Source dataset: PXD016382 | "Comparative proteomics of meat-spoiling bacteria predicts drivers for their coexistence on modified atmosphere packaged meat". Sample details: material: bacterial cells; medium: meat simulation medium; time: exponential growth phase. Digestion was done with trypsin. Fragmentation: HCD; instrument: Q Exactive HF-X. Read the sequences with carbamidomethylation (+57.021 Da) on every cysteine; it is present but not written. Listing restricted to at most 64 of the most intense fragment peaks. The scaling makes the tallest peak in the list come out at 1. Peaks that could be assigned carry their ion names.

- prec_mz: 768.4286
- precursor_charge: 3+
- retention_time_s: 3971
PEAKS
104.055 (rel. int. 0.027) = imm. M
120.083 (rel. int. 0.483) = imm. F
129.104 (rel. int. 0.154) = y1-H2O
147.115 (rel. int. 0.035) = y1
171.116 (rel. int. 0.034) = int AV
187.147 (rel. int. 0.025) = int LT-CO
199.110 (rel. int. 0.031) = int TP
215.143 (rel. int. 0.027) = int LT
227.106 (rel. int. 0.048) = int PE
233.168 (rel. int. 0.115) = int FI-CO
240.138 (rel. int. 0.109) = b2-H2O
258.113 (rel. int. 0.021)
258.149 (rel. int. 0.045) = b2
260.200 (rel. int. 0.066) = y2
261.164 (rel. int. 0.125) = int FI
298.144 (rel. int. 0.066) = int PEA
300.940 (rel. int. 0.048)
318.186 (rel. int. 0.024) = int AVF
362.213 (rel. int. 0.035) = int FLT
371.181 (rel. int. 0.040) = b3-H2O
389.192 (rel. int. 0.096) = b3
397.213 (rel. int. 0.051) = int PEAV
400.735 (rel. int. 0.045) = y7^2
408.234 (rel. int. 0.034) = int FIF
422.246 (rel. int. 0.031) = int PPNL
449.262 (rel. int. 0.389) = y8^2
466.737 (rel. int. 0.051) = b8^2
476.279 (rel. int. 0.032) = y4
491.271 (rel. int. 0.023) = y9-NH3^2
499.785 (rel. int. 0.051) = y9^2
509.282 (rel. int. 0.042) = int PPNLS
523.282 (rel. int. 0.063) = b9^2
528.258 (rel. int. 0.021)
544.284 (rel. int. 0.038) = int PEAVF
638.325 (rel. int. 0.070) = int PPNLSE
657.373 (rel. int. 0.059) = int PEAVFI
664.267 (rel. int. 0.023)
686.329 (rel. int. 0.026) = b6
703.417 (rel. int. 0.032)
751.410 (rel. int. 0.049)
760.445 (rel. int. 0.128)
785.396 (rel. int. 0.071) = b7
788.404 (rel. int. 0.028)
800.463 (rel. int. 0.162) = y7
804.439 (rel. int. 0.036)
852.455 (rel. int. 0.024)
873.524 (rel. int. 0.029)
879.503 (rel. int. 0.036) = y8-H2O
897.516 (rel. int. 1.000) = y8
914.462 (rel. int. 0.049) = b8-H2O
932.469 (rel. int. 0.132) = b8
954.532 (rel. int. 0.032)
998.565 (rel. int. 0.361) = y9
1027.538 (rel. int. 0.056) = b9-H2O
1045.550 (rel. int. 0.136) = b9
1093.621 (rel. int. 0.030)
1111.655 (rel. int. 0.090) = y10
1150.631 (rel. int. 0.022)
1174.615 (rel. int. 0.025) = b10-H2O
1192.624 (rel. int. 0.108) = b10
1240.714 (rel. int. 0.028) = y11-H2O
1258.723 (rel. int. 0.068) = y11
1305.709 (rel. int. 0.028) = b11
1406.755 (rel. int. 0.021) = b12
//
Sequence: EKMPEAVFIFLTPPNLSELK
Reliability: near certain, 99%
Formula: C108H171N23O30S | Theoretical neutral mass: 2302.2283 Da | Backbone bonds with an ion: 13 of 19 | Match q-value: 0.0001 | Protein match: Guanylate kinase (gmk, A0A1D2LYA5) | Organism: Brochothrix thermosphacta